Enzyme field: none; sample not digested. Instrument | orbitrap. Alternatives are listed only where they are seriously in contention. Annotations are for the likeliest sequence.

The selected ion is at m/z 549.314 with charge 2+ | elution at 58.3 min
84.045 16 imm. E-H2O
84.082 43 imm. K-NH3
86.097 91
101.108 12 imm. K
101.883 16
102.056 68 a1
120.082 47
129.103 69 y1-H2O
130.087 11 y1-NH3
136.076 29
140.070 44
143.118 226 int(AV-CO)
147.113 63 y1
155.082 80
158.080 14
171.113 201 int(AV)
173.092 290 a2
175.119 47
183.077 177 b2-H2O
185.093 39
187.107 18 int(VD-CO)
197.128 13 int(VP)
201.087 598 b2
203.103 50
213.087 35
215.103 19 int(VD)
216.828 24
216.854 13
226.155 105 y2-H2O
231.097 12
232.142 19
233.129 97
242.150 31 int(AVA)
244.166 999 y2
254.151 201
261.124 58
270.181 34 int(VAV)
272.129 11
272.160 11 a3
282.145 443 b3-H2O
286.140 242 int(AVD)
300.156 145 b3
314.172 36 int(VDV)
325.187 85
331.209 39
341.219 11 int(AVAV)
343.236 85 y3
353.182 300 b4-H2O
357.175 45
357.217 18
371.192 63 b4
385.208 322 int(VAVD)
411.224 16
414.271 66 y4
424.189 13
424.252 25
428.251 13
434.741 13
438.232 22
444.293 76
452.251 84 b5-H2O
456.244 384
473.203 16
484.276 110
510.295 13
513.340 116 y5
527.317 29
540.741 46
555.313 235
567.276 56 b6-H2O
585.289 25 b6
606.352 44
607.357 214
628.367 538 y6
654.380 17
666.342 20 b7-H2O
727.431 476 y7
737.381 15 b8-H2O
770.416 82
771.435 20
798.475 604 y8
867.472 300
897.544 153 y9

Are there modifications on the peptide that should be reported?
No, none.

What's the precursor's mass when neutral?
The expression (m/z − 1.00728) × 2 evaluates to 1096.613 Da.

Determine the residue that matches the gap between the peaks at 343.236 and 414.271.
It works out to 71.035, which fits alanine (A) (residue mass 71.037).

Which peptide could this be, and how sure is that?
1. EAVAVDVAVPK (prob. 99%)

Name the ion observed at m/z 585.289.
m/z 585.289 is identified as b6, representing the first 6 residues (EAVAVD), charge 1+.

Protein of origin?
Hydroxyacylglutathione hydrolase-like protein (HAGHL, Q6PII5), residues 24 to 34.

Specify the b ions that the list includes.
b2, b3, b4 and b6.